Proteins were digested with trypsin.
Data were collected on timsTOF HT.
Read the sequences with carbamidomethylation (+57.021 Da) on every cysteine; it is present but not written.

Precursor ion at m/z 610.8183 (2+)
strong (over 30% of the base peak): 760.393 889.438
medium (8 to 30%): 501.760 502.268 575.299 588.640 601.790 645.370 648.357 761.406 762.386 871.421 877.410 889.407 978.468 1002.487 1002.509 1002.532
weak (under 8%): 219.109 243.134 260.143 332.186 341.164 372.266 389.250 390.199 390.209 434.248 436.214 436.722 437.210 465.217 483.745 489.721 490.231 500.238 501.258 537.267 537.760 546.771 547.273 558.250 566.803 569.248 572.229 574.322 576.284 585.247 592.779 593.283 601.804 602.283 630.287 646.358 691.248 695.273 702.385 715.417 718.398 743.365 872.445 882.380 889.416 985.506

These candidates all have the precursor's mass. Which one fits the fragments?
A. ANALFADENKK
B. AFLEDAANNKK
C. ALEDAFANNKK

Candidate B: AFLEDAANNKK. The counts of b and y ions that match are 3 for A, 10 for B and 5 for C.

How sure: very high
Assignments: 889.438 is y8, 760.393 is y7, 501.760 is y9^2, 645.370 is y6, 1002.532 is y9, 575.299 is y10^2, 871.421 is y8-18, 537.760 is b10^2, 436.214 is y8-18^2, 558.250 is b5-18, 219.109 is b2, 390.199 is int FLE, 985.506 is y9-17, 243.134 is int LE, 389.250 is y3, 743.365 is y7-17, 574.322 is y5, 601.804 is p-18^2